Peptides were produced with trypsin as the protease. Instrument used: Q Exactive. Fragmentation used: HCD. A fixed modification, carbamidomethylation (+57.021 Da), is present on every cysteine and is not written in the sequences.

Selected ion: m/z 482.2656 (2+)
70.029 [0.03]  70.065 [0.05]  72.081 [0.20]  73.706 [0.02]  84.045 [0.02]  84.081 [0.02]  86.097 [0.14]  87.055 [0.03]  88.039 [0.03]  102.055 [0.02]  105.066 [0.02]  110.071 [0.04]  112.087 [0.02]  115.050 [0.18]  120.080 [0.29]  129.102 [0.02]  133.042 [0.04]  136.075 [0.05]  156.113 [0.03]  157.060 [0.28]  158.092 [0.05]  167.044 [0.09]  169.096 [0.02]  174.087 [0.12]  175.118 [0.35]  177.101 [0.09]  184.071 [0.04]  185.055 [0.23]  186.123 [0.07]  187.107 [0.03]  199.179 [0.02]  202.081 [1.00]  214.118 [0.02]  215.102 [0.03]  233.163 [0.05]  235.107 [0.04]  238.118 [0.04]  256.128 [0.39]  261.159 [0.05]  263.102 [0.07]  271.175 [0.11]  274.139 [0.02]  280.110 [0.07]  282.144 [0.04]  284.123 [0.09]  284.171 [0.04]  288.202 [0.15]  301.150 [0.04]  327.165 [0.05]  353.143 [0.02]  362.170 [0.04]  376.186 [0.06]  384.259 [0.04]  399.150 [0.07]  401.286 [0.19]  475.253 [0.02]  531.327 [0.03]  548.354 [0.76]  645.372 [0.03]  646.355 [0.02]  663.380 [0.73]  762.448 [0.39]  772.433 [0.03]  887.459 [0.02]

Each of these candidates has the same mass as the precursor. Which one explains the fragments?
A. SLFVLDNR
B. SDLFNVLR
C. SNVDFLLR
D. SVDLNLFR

Selected: C, SNVDFLLR.

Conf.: 99%
Fragment matches: 72.08 immonium V | 86.10 immonium L/I | 87.06 immonium N | 88.04 immonium D | 112.09 immonium R-NH3 | 120.08 immonium F | 158.09 y1-NH3 | 174.09 a2 | 175.12 y1 | 184.07 b2-H2O | 185.06 b2-NH3 | 186.12 int(NV-CO) | 187.11 int(VD-CO) | 202.08 b2 | 214.12 int(NV) | 215.10 int(VD) | 233.16 int(FL-CO) | 235.11 int(DF-CO) | 261.16 int(FL) | 263.10 int(DF) | 271.18 y2-NH3 | 284.12 b3-NH3 | 288.20 y2 | 301.15 b3 | 362.17 int(VDF) | 376.19 int(DFL) | 384.26 y3-NH3 | 399.15 b4-NH3 | 401.29 y3 | 475.25 int(VDFL) | 531.33 y4-NH3 | 548.35 y4 | 645.37 y5-H2O | 646.36 y5-NH3 | 663.38 y5 | 762.45 y6